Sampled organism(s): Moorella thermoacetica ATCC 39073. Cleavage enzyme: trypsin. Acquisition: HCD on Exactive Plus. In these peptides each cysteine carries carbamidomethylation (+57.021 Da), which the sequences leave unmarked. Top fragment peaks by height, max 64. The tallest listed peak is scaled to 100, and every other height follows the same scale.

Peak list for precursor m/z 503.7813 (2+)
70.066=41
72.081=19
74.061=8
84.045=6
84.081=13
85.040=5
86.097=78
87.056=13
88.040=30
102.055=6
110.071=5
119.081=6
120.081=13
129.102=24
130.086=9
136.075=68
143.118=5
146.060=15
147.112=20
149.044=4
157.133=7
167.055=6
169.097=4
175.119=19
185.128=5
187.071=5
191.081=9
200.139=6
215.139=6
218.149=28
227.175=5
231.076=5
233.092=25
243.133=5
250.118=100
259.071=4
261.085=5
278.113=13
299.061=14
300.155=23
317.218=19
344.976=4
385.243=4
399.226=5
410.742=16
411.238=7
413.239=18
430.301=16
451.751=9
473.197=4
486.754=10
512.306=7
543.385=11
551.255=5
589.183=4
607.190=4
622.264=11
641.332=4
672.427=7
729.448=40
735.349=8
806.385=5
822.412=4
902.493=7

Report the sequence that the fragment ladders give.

The neutral mass is 1005.548 Da for the 2+ precursor at m/z 503.7813.

With water plus a proton (19.018) as the starting point, the y ladder from the C-terminus reads:
y1 147.112: +128.094 = K
y2 218.149: +71.037 = A
y3 317.218: +99.069 = V
y4 430.301: +113.083 = L/I
y5 543.385: +113.084 = L/I
y6 672.427: +129.042 = E
y7 729.448: +57.021 = G
Subtracting the last y ion from MH+: 277.11 = maybe N + Y; order not shown

Partial sequence: {277.11}GELLVAK. Read L as L or I.

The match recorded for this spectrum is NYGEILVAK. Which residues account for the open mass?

NY weighs 277.106, for the gap of 277.11.
Whole peptide: calculated 1005.549 Da, measured 1005.548.

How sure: confident, 99%
Ion assignments: 72.081 is imm. V, 84.045 is imm. E-H2O, 84.081 is imm. K-NH3, 86.097 is imm. L/I, 87.056 is a1, 102.055 is imm. E, 129.102 is y1-H2O, 130.086 is y1-NH3, 136.075 is imm. Y, 147.112 is y1, 187.071 is internal-GE, 200.139 is y2-H2O, 215.139 is internal-EI-CO, 218.149 is y2, 227.175 is internal-IL, 243.133 is internal-EI, 250.118 is a2, 261.085 is b2-NH3, 278.113 is b2, 300.155 is internal-GEI, 317.218 is y3, 413.239 is internal-GEIL, 430.301 is y4, 543.385 is y5, 672.427 is y6, 729.448 is y7